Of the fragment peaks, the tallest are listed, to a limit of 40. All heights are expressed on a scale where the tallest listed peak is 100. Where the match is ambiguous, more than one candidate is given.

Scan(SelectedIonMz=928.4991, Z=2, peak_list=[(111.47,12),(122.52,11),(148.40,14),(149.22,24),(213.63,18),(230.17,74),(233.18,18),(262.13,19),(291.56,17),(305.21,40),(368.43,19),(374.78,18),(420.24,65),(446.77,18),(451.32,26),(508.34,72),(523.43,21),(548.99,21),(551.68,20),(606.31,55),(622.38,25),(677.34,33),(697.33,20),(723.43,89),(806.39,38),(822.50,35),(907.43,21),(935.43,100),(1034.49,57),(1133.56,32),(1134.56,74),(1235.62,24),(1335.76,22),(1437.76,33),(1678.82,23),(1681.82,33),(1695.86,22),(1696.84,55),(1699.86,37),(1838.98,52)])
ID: [TMTpro]-DGEAEEVVTNGK[TMTpro], probability 99%
Mods: a TMTpro tag on the N-terminus and a TMTpro tag on K12 | Formula: C66[13C]14H132N16[15N]4O29 | Theoretical neutral mass: 1854.9820 Da | Share of listed intensity explained: 49% | Backbone bonds with an ion: 10 of 11 | Species: Mus musculus | Neutral mass: 1854.984 Da | Residues the ladder does not order: G2-E3
Identified fragments:
305.21	whole tag
420.24	b1
451.32	y1
508.34	y2
606.31	b3
622.38	y3
677.34	b4
723.43	y4
806.39	b5
822.50	y5
907.43	a6
935.43	b6
1034.49	b7
1133.56	b8

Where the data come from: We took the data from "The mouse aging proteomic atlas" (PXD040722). The sample was prepared from Mus musculus. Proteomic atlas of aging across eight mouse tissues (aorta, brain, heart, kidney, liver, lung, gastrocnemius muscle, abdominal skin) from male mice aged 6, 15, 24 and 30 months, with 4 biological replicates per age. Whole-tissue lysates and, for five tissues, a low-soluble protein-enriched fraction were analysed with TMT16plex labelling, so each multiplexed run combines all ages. Sample conditions: strain: C57BL/6J; genotype: wild type; mixed in run: ages 6, 15, 24 and 30 months. Proteins were cut into peptides with trypsin. Measured on Orbitrap Fusion Lumos.